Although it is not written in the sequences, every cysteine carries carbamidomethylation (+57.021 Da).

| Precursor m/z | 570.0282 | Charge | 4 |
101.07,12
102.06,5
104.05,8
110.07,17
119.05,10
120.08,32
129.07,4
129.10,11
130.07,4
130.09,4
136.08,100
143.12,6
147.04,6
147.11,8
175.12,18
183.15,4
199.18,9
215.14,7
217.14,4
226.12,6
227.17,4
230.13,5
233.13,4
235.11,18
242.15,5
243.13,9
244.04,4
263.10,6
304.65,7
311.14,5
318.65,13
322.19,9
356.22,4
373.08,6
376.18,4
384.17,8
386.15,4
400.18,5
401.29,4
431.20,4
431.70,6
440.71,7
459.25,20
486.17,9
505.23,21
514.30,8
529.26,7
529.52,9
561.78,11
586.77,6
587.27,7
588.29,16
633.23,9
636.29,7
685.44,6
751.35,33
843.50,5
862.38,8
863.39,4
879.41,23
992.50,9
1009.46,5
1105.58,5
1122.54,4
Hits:
1) YPQCLHMLELLQYEHFR	near certain, 99%
Elemental formula: C104H153N27O27S2
Precursor mass error: -1.5 ppm
Matched intensity: 66%
Bond coverage: 10 of 16
Protein: Mediator of RNA polymerase II transcription subunit 31 (MED31, Q9Y3C7)
Position in protein: 69-85
Organism: Homo sapiens
Precursor neutral mass: 2276.084 Da
Ion assignments:
- y1, 175.12
- y2, 322.19
- y3, 459.25
- y3++, 230.13
- y4, 588.29
- y5, 751.35
- y5++, 376.18
- y6, 879.41
- y7, 992.50
- y8, 1105.58
- y16++++, 529.26
- b6++, 400.18
- b9++, 586.77
- y6-NH3, 862.38
- y6-H2O++, 431.20
- y6-NH3++, 431.70
- a2, 233.13
- int LL-CO, 199.18
- int LE-CO, 215.14
- int PQ, 226.12
- int LL, 227.17
- int LQ, 242.15
- int LE, 243.13
- int LEL, 356.22
- int PQC, 386.15
- int PQCLH, 636.29
- Q immonium, 101.07
- E immonium, 102.06
- M immonium, 104.05
- H immonium, 110.07
- F immonium, 120.08
- Y immonium, 136.08
- y16++++ 13C, 529.52
- b9++ 13C, 587.27

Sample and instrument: Derived from Homo sapiens. The sample: material: kidney tissue; method: LC-MS/MS, Q Exactive HF. Protease: trypsin. Fragmentation was done with HCD.